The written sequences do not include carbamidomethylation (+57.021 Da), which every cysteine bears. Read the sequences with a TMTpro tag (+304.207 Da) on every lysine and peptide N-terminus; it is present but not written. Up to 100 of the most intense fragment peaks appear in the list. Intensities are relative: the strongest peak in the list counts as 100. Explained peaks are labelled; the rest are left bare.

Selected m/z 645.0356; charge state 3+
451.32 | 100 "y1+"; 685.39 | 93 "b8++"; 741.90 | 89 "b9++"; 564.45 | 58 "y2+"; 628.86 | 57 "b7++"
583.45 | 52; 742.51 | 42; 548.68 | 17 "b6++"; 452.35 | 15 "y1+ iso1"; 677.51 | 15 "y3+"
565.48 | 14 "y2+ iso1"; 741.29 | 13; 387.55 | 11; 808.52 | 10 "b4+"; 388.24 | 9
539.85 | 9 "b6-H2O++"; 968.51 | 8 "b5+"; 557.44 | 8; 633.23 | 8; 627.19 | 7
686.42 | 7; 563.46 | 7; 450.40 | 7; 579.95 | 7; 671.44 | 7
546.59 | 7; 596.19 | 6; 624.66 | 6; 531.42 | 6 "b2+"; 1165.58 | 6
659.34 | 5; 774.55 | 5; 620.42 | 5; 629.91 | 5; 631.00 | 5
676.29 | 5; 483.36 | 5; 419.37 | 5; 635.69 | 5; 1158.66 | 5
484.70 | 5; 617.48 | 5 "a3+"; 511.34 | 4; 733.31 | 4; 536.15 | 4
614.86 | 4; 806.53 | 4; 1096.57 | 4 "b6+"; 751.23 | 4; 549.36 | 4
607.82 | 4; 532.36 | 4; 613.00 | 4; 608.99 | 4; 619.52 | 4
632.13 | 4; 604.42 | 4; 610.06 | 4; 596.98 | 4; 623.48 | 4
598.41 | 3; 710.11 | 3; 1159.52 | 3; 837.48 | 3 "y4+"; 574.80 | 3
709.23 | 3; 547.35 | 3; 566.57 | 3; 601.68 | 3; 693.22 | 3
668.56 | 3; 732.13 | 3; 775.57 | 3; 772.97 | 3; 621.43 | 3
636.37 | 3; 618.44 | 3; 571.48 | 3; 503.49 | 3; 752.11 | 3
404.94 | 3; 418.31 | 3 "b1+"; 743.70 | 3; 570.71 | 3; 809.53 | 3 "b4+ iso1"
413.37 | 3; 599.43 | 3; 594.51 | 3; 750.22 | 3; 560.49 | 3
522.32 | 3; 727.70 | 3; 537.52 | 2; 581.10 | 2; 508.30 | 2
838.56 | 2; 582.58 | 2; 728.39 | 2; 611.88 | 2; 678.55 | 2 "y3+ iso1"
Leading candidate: ILNYCQCLLK - 99%
Modified residues: only the fixed ones
Formula: C74[13C]14H147N17[15N]4O22S2
Theoretical neutral mass: 1932.0822 Da
Mass error: +1.4 ppm
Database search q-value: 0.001
From protein: Aryl-hydrocarbon-interacting protein-like 1 (AIPL1, Q9NZN9)
Position in protein: 233-242
Organism: Homo sapiens
Precursor neutral mass: 1932.085 Da
Cleavage: one end was not made by the enzyme

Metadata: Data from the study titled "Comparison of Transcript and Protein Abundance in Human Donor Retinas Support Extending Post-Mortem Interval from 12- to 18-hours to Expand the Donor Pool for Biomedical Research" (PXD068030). Sample: Homo sapiens. Experimental condition: material: retina (macular punch inferior to fovea); mixed in multiplex: post-mortem interval 12 h and 18 h, 7 donors; fraction: high pH fraction 34% acetonitrile. Proteins were digested with trypsin. Instrument: Orbitrap Eclipse; fragmentation: CID. MS2 resolution: low (0.5 m/z tolerance).